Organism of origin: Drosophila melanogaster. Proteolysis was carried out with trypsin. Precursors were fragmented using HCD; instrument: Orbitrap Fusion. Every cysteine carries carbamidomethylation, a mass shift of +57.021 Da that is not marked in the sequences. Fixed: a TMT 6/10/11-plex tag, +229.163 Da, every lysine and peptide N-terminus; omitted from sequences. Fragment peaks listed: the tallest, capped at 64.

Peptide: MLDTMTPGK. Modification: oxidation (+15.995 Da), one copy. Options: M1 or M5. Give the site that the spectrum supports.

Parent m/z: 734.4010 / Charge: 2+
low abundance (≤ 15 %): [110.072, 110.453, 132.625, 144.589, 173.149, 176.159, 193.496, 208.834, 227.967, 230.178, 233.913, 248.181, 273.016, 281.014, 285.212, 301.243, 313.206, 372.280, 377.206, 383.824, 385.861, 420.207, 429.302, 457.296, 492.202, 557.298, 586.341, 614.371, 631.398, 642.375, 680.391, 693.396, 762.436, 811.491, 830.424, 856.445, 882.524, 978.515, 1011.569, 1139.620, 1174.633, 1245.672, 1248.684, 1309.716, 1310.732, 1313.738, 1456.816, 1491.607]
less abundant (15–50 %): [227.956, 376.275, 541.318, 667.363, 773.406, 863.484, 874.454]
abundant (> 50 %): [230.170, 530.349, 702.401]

Site = M1; peptide = M[Oxidation]LDTMTPGK. Looking at y5 at 762.436, y6 at 863.484 and y7 at 978.515, the match is with M1, not with M5.

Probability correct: 99%
Matched peaks: [(230.170, "whole tag"), (376.275, "y1"), (377.206, "b1"), (530.349, "y3"), (541.318, "b3-CH4SO"), (614.371, "y4-NH3"), (631.398, "y4"), (702.401, "precursor-CH4SO++"), (762.436, "y5"), (773.406, "b5-CH4SO"), (863.484, "y6"), (874.454, "b6-CH4SO"), (978.515, "y7")]